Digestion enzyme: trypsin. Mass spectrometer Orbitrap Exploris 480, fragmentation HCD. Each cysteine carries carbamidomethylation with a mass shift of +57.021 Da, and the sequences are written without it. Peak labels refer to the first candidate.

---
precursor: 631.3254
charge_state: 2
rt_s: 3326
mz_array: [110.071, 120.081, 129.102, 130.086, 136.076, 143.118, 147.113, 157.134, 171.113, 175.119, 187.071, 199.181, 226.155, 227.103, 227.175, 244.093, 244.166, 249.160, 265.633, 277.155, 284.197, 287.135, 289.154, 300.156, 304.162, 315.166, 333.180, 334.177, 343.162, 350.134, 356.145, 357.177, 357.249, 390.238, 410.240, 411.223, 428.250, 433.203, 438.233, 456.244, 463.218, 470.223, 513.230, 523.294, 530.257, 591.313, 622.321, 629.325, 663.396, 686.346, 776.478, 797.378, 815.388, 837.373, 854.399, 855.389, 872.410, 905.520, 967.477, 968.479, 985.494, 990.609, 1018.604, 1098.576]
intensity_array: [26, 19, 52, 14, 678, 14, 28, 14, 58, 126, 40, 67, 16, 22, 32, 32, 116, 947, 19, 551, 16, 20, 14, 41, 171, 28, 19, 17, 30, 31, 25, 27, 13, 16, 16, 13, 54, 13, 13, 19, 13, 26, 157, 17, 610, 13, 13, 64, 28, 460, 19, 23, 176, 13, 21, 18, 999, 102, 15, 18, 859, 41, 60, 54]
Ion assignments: imm. Y (136.076); internal LG-CO (143.118); internal LG (171.113); y1 (175.119); internal GE (187.071); internal LL-CO (199.181); internal PE (227.103); internal LL (227.175); internal GEG (244.093); a2 (249.160); b2 (277.155); internal LLG (284.197); y2-NH3 (287.135); internal LGE (300.156); y2 (304.162); y5++ (315.166); internal GEGV (343.162); internal PEE (356.145); internal LGEG (357.177); b3 (390.238); y3 (433.203); y4-NH3 (513.230); y4 (530.257); parent-H2O++ (622.321); y5 (629.325); y6 (686.346); y7-H2O (797.378); y7 (815.388); y8-H2O (854.399); y8-NH3 (855.389); y8 (872.410); y9-H2O (967.477); y9-H2O M+1 (968.479); y9 (985.494); y10 (1098.576)
Peptide call: YLLGEGVPEER (confident)
Precursor mass error: +1.0 ppm; Share of listed intensity explained: 88%; Cleavages seen: 10 of 10; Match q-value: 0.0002; Observed mass: 1260.636 Da; Residues whose order the peaks leave open: none
Looks chimeric with: RQLPPALELPK/2 at m/z 631.39, with y1 (147.113); y2 (244.166); y3 (357.249); b6 (663.396); b7 (776.478); b8 (905.520); b9 (1018.604)